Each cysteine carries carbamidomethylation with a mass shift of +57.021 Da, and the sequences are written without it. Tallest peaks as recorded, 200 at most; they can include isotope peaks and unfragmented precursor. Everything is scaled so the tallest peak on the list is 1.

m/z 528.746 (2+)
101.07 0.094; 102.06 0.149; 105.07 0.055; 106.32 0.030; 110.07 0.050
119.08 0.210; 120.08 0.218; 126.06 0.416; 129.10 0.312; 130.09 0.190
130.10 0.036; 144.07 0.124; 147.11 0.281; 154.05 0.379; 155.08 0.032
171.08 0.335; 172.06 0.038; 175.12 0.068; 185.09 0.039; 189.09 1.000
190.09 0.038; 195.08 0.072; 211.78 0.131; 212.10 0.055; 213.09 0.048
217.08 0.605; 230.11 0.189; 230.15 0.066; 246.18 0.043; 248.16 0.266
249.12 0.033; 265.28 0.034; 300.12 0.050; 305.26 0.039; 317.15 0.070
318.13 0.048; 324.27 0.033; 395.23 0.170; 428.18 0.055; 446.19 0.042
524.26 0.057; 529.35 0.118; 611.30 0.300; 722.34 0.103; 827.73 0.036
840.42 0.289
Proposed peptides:
1) SETQSEFTK: 0.99
Theoretical neutral mass: 1055.4771 Da | Explained intensity: 66% | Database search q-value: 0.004 | Specificity: one end was not made by the enzyme | Order taken from the database: S1-E2
Peak annotations:
- immonium Q, 101.07
- immonium E, 102.06
- immonium F, 120.08
- y1-H2O, 129.10
- y1-NH3, 130.09
- y1, 147.11
- a2, 189.09
- a2 isotope, 190.09
- TQ-H2O internal, 212.10
- b2, 217.08
- TQ internal, 230.11
- y2-H2O, 230.15
- y2, 248.16
- FT internal, 249.12
- b3-H2O, 300.12
- TQS internal, 317.15
- b3, 318.13
- y3, 395.23
- b4-H2O, 428.18
- b4, 446.19
- y4, 524.26
- y5, 611.30
- y6-NH3, 722.34
- y7, 840.42

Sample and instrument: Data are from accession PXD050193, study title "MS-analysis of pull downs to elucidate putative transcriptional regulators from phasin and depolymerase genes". The sample originates from Cupriavidus necator H16. Proteolytic enzyme: trypsin. Spectrometer: Q Exactive HF. Charge deconvolution was applied to those fragments whose charge was readable.